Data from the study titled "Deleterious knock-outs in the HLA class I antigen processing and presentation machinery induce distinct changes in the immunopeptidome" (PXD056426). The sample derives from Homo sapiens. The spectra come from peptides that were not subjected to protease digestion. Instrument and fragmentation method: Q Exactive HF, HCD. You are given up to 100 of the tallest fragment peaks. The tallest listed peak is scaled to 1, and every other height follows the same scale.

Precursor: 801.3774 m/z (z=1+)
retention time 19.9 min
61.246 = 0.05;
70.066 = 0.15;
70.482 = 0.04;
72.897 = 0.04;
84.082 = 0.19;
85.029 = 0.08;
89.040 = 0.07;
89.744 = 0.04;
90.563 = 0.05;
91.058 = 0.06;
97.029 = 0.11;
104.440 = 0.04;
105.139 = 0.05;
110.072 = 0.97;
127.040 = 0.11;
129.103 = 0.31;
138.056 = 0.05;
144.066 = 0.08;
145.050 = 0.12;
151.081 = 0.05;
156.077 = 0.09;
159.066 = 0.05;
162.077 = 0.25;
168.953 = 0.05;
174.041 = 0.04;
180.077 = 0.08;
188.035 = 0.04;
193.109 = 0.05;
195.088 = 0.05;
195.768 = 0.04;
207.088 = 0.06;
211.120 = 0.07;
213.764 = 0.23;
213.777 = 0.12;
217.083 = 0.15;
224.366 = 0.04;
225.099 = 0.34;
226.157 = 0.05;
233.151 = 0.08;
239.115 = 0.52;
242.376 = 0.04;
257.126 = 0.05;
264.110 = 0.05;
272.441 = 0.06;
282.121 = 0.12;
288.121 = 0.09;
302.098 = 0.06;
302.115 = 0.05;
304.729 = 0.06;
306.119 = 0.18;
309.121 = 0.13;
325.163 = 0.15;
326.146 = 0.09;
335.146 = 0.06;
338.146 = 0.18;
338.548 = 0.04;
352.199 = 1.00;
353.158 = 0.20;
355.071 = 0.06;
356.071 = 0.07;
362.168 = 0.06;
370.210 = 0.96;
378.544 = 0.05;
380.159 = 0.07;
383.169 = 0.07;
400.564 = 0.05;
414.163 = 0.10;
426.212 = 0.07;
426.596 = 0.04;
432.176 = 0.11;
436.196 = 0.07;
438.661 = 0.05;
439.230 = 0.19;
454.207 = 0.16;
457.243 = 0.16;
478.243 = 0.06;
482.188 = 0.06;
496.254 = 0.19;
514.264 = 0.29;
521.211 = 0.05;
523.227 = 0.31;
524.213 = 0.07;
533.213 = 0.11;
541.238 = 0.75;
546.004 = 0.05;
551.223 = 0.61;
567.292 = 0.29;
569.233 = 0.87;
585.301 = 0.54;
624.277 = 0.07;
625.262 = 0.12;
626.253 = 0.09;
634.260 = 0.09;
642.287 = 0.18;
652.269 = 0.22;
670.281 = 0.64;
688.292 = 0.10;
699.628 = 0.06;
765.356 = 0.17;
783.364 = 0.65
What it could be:
- SEAGSHTI (confidence 0.50)
- SEAGSHTL (confidence 0.50)
Leucine and isoleucine cannot be told apart here.
Measured neutral mass: 800.370 Da
Peak identities for the first candidate:
233.151  y2
370.210  y3
457.243  y4
514.264  y5
585.301  y6
217.083  b2
288.121  b3
432.176  b5
569.233  b6
670.281  b7
352.199  y3-H2O
439.230  y4-H2O
496.254  y5-H2O
567.292  y6-H2O
414.163  b5-H2O
551.223  b6-H2O
652.269  b7-H2O
541.238  a6
642.287  a7
783.364  parent-H2O
207.088  SH-H2O internal
211.120  HT-CO internal
225.099  SH internal
239.115  HT internal
264.110  GSH-H2O internal
282.121  GSH internal
326.146  SHT internal
353.158  AGSH internal
383.169  GSHT internal
110.072  immonium H